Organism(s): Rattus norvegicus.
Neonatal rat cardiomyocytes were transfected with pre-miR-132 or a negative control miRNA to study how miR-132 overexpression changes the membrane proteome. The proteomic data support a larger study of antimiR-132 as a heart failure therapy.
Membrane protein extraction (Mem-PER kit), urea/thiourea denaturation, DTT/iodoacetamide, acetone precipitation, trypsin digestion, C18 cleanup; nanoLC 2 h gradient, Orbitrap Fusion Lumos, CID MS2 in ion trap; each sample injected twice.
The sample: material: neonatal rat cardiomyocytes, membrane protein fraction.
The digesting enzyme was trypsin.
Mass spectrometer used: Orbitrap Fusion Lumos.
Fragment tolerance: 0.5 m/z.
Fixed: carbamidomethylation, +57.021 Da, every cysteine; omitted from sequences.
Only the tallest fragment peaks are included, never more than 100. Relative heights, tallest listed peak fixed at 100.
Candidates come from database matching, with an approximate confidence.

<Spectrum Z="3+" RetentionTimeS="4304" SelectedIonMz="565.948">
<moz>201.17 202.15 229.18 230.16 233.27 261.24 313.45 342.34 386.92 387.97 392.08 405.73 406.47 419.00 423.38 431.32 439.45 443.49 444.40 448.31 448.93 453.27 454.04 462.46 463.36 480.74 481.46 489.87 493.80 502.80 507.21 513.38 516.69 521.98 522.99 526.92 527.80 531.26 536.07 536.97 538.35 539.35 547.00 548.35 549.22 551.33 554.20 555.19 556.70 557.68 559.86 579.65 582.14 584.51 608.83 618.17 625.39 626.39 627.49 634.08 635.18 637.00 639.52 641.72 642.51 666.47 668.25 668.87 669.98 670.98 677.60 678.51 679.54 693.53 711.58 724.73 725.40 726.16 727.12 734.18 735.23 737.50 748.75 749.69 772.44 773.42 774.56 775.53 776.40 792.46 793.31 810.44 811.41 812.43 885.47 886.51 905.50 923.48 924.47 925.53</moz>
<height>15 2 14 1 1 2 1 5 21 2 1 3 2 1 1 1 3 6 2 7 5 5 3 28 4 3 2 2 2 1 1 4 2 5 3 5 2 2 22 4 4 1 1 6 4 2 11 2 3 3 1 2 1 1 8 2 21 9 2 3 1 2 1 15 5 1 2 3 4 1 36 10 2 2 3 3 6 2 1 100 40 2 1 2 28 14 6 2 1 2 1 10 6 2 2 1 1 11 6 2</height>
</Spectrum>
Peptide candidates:
1. DLISHDELFSDIYK with an M+1 precursor 90%
2. NNDPLDAAIFYLAMK 5%
More than one sequence is compatible with the scan.
PTMs: none
Chemical formula: C77H115N17O26
Calculated monoisotopic mass: 1693.8199 Da
Matched intensity: 60%
Bond coverage: 6 of 13
Observed mass: 1694.822 Da (M+1 peak)
Order not shown by the fragments: D1-L2, S4-E7, D11-K14
What each peak is for the first candidate:
ion	m/z
y4	538.35
y5	625.39
y6	772.44
y6++	386.92
y7	885.47
y7++	443.49
y11++	677.60
y12++	734.18
b2	229.18
b3	342.34
b7	810.44
b7++	405.73
b8	923.48
b8++	462.46
b9++	536.07
b5-H2O	548.35
a2	201.17
y4 M+1	539.35
y5 M+1	626.39
y6 M+1	773.42
b7 M+1	811.41
y7 M+1	886.51
b8 M+1	924.47